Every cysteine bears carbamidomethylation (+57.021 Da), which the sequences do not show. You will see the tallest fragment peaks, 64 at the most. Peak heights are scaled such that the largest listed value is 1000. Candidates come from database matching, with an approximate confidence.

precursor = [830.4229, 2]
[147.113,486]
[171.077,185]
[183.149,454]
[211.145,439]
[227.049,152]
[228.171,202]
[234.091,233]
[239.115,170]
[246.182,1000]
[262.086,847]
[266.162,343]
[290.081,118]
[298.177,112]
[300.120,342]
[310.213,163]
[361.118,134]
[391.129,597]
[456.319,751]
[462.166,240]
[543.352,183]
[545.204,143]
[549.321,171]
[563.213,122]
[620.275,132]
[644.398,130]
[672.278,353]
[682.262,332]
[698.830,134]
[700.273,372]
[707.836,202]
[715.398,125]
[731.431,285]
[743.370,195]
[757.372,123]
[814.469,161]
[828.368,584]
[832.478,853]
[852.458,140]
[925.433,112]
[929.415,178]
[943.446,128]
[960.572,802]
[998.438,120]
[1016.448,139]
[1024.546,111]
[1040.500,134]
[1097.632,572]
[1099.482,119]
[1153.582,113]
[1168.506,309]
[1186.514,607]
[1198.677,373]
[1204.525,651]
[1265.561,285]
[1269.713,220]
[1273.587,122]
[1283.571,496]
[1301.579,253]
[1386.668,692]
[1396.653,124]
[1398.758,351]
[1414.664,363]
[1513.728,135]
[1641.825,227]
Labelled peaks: 147.11 [y1]; 246.18 [y2]; 456.32 [y4]; 543.35 [y5]; 644.40 [y6]; 731.43 [y7]; 832.48 [y8]; 960.57 [y9]; 1097.63 [y10]; 549.32 [y10 2+]; 1198.68 [y11]; 1269.71 [y12]; 1398.76 [y13]; 262.09 [b2]; 391.13 [b3]; 462.17 [b4]; 563.21 [b5]; 700.27 [b6]; 828.37 [b7]; 929.42 [b8]; 1016.45 [b9]; 1204.53 [b11]; 1301.58 [b12]; 1414.66 [b13]; 707.84 [b13 2+]; 1513.73 [b14]; 757.37 [b14 2+]; 228.17 [y2-H2O]; 814.47 [y8-H2O]; 545.20 [b5-H2O]; 682.26 [b6-H2O]; 998.44 [b9-H2O]; 1099.48 [b10-H2O]; 1186.51 [b11-H2O]; 1283.57 [b12-H2O]; 1396.65 [b13-H2O]; 698.83 [b13-H2O 2+]; 234.09 [a2]; 672.28 [a6]; 1273.59 [a12]; 1386.67 [a13]; 183.15 [PI-CO internal]; 211.15 [PI internal]; 239.12 [TH internal]; 266.16 [HK internal]; 290.08 [CE internal]; 298.18 [SPI internal]; 310.21 [PIV internal]; 361.12 [CEA internal]
Candidate sequences:
1. TCEATHKTSTSPIVK (near certain, 99%)
Modifications: only the fixed ones | Error: +0.9 ppm | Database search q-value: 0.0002 | Residues the ladder does not order: T1-C2

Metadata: Origin (species): Caenorhabditis elegans. Experimental condition: strain: syp-4::ha(ie29); gfp::cosa-1(meIs8); genotype: HA-tagged SYP-4, GFP-tagged COSA-1; material: meiotic nuclei from germline; time: young adult (48 hours after L1); medium: peptone-enriched nematode growth medium with E. coli OP50; treatment: bait: anti-HA antibody (SYP-4::HA); extract: anti-HA immunoprecipitation, in-gel digestion. Proteolytic enzyme: chymotrypsin.